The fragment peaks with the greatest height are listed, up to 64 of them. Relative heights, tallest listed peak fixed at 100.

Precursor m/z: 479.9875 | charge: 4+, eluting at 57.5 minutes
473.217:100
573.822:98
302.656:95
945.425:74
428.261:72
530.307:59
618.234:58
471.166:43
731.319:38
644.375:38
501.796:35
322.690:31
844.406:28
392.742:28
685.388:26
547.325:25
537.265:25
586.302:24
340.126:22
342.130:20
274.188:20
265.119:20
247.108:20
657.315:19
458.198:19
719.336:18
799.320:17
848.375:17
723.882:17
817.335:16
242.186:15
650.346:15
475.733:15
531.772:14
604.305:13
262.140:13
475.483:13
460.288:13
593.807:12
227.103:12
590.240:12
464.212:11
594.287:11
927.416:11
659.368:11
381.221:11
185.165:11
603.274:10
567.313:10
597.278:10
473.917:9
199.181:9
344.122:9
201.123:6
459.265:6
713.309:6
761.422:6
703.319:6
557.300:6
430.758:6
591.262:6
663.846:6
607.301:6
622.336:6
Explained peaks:
- 262.140: y2
- 604.305: y5
- 302.656: y5^2
- 719.336: y6
- 848.375: y7
- 945.425: y8
- 473.217: y8^2
- 537.265: y9^2
- 593.807: y10^2
- 650.346: y11^2
- 723.882: y12^2
- 340.126: b3
- 471.166: b4
- 618.234: b5
- 731.319: b6
- 844.406: b7
- 657.315: b11^2
- 927.416: y8-18
- 464.212: y8-18^2
- 713.309: b6-18
- 590.240: a5
- 703.319: a6
- 475.483: p-18^4
- 475.733: p-17^4
- 227.103: internal-PE
- 242.186: internal-LK
- 342.130: internal-PED
- 458.198: internal-EDGR
Top hit: HSDMFLLKPEDGREDK
Reliability: confident, 99%
Calculated monoisotopic mass: 1915.9098 Da
Precursor error: +5.8 ppm
Intensity explained: 51%
Cleavages seen: 10 of 15
Protein match: Kelch domain-containing protein 4 (KLHDC4, Q8TBB5)
Taxon: Homo sapiens
Order not fixed by the main ion series: H1-D3, G12-E14, D15-K16

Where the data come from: The sample originates from Homo sapiens. The sample: run type: fraction series; material: cell lysate tryptic digest; method: 2D SCX-RP UHPLC-MS/MS, long gradients; fraction: SCX 100 mM salt step. Protease: trypsin. These are HCD spectra.